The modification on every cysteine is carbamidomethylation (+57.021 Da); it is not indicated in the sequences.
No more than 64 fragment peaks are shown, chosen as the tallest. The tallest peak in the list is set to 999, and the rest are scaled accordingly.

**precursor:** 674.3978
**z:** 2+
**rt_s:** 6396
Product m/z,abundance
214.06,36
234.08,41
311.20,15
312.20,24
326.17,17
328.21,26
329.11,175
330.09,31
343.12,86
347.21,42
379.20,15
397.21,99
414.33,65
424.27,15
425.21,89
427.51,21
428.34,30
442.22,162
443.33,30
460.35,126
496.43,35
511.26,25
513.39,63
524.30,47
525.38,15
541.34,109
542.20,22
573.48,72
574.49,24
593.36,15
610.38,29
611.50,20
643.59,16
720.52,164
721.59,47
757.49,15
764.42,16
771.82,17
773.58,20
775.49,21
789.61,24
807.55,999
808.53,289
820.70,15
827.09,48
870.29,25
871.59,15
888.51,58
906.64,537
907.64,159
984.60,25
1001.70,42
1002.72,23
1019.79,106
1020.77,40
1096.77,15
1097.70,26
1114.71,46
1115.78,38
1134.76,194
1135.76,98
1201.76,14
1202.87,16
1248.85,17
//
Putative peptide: VNDLVSFILLSK 0.99
PTMs: none
Error: +0.1 ppm
Share of listed intensity explained: 85%
Backbone bonds with an ion: 10 of 11
From protein: Transcription termination/antitermination protein NusA (nusA, Q5ZZV4)
Observed mass: 1346.781 Da
Residues the ladder does not order: V1-N2
Annotation: b2 = 214.06 | y2 = 234.08 | b3-H2O = 311.20 | b3-NH3 = 312.20 | b3 = 329.11 | y3 = 347.21 | a4 = 414.33 | b4-H2O = 424.27 | b4-NH3 = 425.21 | b4 = 442.22 | y4 = 460.35 | a5 = 513.39 | b5-NH3 = 524.30 | b5-NH3 M+1 = 525.38 | b5 = 541.34 | b5 M+1 = 542.20 | y5 = 573.48 | y5 M+1 = 574.49 | b6-H2O = 610.38 | y6 = 720.52 | y6 M+1 = 721.59 | b7-H2O = 757.49 | b7 = 775.49 | y7-H2O = 789.61 | y7 = 807.55 | y7 M+1 = 808.53 | b8 = 888.51 | y8 = 906.64 | y8 M+1 = 907.64 | b9-NH3 = 984.60 | y9 = 1019.79 | y9 M+1 = 1020.77 | b10-NH3 = 1097.70 | b10 = 1114.71 | b10 M+1 = 1115.78 | y10 = 1134.76 | y10 M+1 = 1135.76 | b11 = 1201.76

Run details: Species listed for the study: Mesomycoplasma hyopneumoniae 232 and Mycoplasma feriruminatoris. Recorded for this sample: strain: 232; material: cells; medium: Hayflick medium without glucose with 0.5% sodium pyruvate; time: 48 h growth. Digestion: trypsin. These are CID spectra acquired on LTQ Orbitrap Velos. Fragment tolerance: 0.5 m/z.